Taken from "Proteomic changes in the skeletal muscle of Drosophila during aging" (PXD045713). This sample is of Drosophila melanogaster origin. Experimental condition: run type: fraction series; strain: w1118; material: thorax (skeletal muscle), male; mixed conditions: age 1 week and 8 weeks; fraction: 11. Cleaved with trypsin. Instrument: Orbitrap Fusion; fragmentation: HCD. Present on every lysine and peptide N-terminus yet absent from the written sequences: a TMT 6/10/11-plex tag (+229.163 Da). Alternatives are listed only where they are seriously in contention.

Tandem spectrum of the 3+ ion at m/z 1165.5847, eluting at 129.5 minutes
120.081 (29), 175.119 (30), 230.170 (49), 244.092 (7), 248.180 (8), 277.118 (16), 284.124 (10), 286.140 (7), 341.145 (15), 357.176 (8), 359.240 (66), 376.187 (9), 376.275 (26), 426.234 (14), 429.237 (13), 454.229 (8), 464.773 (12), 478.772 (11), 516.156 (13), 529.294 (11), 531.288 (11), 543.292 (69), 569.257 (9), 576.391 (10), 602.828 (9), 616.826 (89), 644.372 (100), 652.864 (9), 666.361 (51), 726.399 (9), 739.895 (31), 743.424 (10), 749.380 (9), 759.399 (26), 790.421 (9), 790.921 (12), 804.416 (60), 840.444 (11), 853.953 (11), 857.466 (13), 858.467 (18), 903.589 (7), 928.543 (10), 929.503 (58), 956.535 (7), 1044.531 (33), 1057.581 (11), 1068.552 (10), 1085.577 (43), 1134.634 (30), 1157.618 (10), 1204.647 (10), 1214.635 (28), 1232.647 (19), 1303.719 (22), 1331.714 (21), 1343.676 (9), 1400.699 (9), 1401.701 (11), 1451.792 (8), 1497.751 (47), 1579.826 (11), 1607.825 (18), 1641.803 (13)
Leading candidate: REVENVEFVFEVM(+15.99)GSPGEGIDAVDLGDALR
Certainty: confident, 99%
Other contenders: none
Mods: oxidation on M13
Precursor error: +2.4 ppm
Backbone bonds with an ion: 23 of 29
Explained peaks: imm F at 120.08, y1 at 175.12, whole tag at 230.17, EN internal at 244.09, EF internal at 277.12, PGE internal at 284.12, GID internal at 286.14, PGEG internal at 341.15, GEGI internal at 357.18, y3 at 359.24, VEF internal at 376.19, b5²⁺ at 429.24, PGEGI internal at 454.23, b6²⁺ at 478.77, y5 at 531.29, b7²⁺ at 543.29, PGEGID internal at 569.26, b8²⁺ at 616.83, y6 at 644.37, b9²⁺ at 666.36, b4-NH3 at 726.40, b10²⁺ at 739.90, b4 at 743.42, y15²⁺ at 749.38, y7 at 759.40, b11²⁺ at 804.42, b5-NH3 at 840.44, b12²⁺ at 853.95, b5 at 857.47, y8 at 858.47, a6 at 928.54, y9 at 929.50, b6 at 956.54, y10 at 1044.53, a7 at 1057.58, b7-NH3 at 1068.55, b7 at 1085.58, y11 at 1157.62, a8 at 1204.65, y12 at 1214.64, b8 at 1232.65, a9 at 1303.72, b9 at 1331.71, y13 at 1343.68, y14 at 1400.70, y14 M+1 at 1401.70, y15 at 1497.75, a11 at 1579.83, b11 at 1607.83, y17 at 1641.80